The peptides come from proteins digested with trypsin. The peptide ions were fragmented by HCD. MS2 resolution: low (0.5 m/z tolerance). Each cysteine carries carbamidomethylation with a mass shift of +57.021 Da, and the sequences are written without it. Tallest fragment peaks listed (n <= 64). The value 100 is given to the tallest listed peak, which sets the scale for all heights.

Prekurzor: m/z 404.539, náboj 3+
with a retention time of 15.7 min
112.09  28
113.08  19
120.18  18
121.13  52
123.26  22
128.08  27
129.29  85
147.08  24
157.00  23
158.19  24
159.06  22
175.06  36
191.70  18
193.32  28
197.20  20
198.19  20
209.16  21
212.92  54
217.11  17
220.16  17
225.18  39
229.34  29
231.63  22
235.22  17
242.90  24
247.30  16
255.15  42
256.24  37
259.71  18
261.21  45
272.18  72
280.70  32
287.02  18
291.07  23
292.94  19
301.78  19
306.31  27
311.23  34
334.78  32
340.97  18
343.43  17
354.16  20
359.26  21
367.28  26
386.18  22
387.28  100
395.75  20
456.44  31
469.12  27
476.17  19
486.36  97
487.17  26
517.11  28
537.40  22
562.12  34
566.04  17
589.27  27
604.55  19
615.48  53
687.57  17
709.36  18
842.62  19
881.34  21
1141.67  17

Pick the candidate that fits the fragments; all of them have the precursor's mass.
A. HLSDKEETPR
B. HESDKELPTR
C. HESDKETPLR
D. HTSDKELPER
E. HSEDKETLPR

E: HSEDKETLPR. Matched b and y ions: 4 for A, 7 for B, 8 for C, 5 for D and 11 for E.

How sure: very high, 99%
Labelled peaks: 486.36 y4, 272.18 y2, 615.48 y5, 225.18 b2, 175.06 y1, 193.32 y3^2+, 469.12 b4, 367.28 y3-H2O, 487.17 y4 isotope, 158.19 y1-NH3, 197.20 a2, 354.16 b3, 287.02 y7^3+, 235.22 b4^2+